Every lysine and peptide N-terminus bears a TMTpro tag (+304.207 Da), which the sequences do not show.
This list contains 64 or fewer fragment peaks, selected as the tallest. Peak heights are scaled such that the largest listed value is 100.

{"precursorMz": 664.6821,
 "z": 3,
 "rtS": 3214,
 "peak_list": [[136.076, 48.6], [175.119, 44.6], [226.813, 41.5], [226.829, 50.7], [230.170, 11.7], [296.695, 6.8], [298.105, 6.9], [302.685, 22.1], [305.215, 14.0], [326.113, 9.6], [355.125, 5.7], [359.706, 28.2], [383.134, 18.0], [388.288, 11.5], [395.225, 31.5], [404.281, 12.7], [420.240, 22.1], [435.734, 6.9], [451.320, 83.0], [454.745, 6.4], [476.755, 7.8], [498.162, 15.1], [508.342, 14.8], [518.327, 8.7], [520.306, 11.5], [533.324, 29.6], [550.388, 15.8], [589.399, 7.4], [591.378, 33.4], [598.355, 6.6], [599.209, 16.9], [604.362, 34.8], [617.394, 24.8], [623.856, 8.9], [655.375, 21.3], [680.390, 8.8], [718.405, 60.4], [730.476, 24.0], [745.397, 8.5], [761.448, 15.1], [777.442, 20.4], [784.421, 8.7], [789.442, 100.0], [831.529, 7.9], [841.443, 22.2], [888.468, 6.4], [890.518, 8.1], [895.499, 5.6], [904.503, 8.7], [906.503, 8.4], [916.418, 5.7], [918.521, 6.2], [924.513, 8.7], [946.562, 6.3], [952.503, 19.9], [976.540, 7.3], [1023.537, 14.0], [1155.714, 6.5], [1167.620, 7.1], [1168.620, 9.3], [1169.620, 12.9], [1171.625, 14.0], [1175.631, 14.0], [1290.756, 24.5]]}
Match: DLANAYAQGEGM(ox)K (secure, 99%)
Modifications: oxidation on M12
Elemental formula: C73[13C]14H140N18[15N]4O28S
Monoisotopic mass: 1991.0279 Da
Share of listed intensity explained: 47%
Bonds covered: 12 of 12
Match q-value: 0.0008
Termini: one end was not made by the enzyme
Marked peaks:
451.320: y1
598.355: y2
655.375: y3
784.421: y4
841.443: y5
420.240: b1
533.324: b2
604.362: b3
718.405: b4
789.442: b5
952.503: b6
1023.537: b7
591.378: y3-CH4SO
777.442: y5-CH4SO
976.540: y7-CH4SO
761.448: a5
924.513: a6
136.076: immonium Y
305.215: cleaved tag

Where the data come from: Digestion was done with trypsin. Acquisition was done on Orbitrap Fusion Lumos.